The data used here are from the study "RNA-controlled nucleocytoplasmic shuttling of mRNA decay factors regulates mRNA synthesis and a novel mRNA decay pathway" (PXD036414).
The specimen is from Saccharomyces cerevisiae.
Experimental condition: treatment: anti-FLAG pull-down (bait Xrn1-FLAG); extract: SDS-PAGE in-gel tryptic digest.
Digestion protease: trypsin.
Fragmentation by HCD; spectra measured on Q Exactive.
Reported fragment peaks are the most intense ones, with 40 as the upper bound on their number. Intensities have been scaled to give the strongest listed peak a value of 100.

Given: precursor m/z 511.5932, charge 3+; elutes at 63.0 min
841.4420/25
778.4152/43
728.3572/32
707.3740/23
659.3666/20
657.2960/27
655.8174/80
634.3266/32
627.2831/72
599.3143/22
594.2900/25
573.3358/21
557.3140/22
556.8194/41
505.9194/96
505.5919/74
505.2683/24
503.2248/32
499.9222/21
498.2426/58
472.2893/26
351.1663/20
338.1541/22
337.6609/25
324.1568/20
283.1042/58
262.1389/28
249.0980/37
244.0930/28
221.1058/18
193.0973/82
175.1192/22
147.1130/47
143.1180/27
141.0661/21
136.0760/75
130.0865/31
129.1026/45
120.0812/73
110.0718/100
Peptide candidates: {"QHAFAHIESHLDK": "99%"}
PTMs: none | Formula: C68H101N21O20 | Error: +3.0 ppm | Bond coverage: 6 of 12 | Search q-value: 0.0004 | Neutral mass: 1531.758 Da
Peaks accounted for:
110.0718  imm. H
505.9194  p-NH3 3+
505.5919  p-H2O 3+
120.0812  imm. F
147.1130  y1
129.1026  y1-H2O
249.0980  b2-NH3
634.3266  y11 2+
728.3572  y6
130.0865  y1-NH3
262.1389  y2
841.4420  y7
337.6609  b6-H2O 2+
338.1541  b6-NH3 2+
599.3143  y5